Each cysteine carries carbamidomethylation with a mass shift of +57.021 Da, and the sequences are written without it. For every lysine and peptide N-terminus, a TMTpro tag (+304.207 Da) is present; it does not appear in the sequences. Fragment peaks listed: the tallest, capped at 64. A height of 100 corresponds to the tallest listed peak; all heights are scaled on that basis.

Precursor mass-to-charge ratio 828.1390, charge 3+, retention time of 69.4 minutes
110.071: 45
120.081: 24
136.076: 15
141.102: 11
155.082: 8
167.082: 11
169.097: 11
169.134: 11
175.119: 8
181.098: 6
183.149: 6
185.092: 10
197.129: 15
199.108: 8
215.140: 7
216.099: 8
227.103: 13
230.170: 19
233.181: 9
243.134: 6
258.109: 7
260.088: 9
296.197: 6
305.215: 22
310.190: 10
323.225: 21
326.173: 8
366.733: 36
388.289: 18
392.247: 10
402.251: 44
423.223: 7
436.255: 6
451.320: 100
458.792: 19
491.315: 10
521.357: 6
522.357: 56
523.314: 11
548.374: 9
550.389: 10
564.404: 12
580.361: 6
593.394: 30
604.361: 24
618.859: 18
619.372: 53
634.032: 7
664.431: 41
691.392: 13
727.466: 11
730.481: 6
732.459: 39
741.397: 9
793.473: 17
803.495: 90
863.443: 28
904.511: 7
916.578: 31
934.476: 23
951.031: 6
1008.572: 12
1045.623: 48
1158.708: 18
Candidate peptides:
1. SVQLAIEITTNSQEAAAK [firm]
Formula: C95[13C]14H186N24[15N]4O36; Theoretical neutral mass: 2481.3936 Da; Matched intensity: 51%; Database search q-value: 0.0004; Protein: Major vault protein (MVP, Q14764); Neutral mass: 2481.395 Da; Residues whose order the peaks leave open: T9-N11, S12-Q13
Annotation:
197.129	internal IT-H2O
215.140	internal IT
216.099	internal TN
243.134	internal IE
258.109	internal QE
305.215	tag ion
392.247	b1
451.320	y1
491.315	b2
522.357	y2
593.394	y3
619.372	b3
664.431	y4
732.459	b4
793.473	y5
803.495	b5
904.511	y6-NH3
916.578	b6
1008.572	y7
1045.623	b7
1158.708	b8

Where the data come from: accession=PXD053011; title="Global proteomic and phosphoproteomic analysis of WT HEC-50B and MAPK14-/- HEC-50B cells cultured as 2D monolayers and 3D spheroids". The sample material stems from Homo sapiens. Sample details: strain: HEC-50B; material: cells; time: 12 days culture; extract: phosphopeptides (Fe-NTA enrichment); mixed conditions: wild type and MAPK14 knockout, 2D monolayer and 3D spheroid; fraction: 2. The enzyme used for digestion was trypsin. These are HCD spectra acquired on Orbitrap Exploris 480.